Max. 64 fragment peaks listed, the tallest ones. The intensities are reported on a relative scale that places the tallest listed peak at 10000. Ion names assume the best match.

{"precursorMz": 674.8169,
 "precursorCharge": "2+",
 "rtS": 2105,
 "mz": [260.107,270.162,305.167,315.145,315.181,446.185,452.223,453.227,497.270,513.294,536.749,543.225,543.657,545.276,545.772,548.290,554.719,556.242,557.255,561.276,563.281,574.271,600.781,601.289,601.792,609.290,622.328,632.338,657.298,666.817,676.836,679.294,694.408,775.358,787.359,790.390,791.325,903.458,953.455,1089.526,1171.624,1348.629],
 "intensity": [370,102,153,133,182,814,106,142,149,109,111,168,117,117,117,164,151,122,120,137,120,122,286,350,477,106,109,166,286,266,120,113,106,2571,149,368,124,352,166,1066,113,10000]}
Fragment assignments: y_4 563.28, y_6 +PD 775.36, y_7 +K 903.46, y_7^2+ 452.22, y_8 +W 1089.53, y_8^2+ 545.28, y_9^2+ +Q 609.29, b_2 +MQ 260.11, b_3 +W 446.19, b_4 +K 574.27, y_8-17^2+ 536.75, y_9-17^2+ 600.78, b_4-17 557.26, precursor 1348.63
Likeliest peptide: MQWKPDWAMR
Certainty: firm
Modified residues: none
Molecular formula: C61H89N17O14S2
Calculated mass: 1347.6216 Da
Source protein: Lysine--tRNA ligase (lysS, B8GXH3)
Residues: 262-271
Organism: Caulobacter vibrioides

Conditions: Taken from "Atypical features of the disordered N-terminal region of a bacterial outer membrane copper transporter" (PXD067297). Source species: Caulobacter vibrioides NA1000. Sample conditions: strain: NA1000; medium: PYE. Enzyme: trypsin. Data were collected on timsTOF Pro.